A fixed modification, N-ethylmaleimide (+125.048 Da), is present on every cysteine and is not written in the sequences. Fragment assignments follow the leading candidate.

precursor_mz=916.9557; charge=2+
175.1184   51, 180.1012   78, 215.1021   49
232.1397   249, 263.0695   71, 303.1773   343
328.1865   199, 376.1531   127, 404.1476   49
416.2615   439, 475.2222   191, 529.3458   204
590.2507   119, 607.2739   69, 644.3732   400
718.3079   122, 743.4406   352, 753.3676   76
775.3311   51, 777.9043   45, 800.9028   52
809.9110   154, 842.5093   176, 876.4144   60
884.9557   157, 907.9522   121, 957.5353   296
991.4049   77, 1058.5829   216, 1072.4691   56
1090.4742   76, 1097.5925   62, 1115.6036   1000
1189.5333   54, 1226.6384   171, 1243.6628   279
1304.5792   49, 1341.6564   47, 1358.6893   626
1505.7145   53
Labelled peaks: y1 = 175.1184, b2 = 215.1021, y2 = 232.1397, internal M(ox)D = 263.0695, y3 = 303.1773, b3 = 328.1865, internal DLM(ox) = 376.1531, y4 = 416.2615, b4 = 475.2222, y5 = 529.3458, b5 = 590.2507, y6 = 644.3732, b6 = 718.3079, y7 = 743.4406, y14++ = 753.3676, b7 = 775.3311, y15-CH4SO++ = 777.9043, y15-H2O++ = 800.9028, y15++ = 809.9110, y8 = 842.5093, precursor-CH4SO++ = 884.9557, precursor-H2O++ = 907.9522, y9 = 957.5353, b9 = 991.4049, y10 = 1058.5829, b10-H2O = 1072.4691, b10 = 1090.4742, y11-H2O = 1097.5925, y11 = 1115.6036, b11 = 1189.5333, y12-NH3 = 1226.6384, y12 = 1243.6628, y13-NH3 = 1341.6564, y13 = 1358.6893, y14 = 1505.7145
Candidate peptides:
- VDLM(ox)DQGTDVVDILAGR (0.99)
Modified residues: oxidation on M4 | Elemental formula: C76H129N21O29S | Matched intensity: 96% | Observed mass: 1831.897 Da

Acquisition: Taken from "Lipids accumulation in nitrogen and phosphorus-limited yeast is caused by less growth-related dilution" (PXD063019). The study covers Yarrowia lipolytica and Rhodotorula toruloides. The study tests whether lipid accumulation in nitrogen- or phosphorus-limited oleaginous yeasts comes from higher lipid biosynthetic flux or from less dilution by growth, using 13C-glucose tracing and quantitative proteomics in Rhodotorula toruloides and Yarrowia lipolytica. These runs are label-free, absolute-quantification proteomics of R. toruloides lysate spiked with the UPS2 standard and fractionated by reverse-phase HPLC. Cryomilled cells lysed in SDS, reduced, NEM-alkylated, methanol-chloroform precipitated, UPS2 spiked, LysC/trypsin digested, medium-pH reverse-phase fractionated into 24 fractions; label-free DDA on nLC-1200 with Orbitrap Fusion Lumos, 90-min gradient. Sample details: strain: IFO0880; material: cells; method: label-free data-dependent acquisition, Orbitrap Fusion Lumos. Proteins were proteolysed with trypsin. For these spectra the fragmentation method was HCD.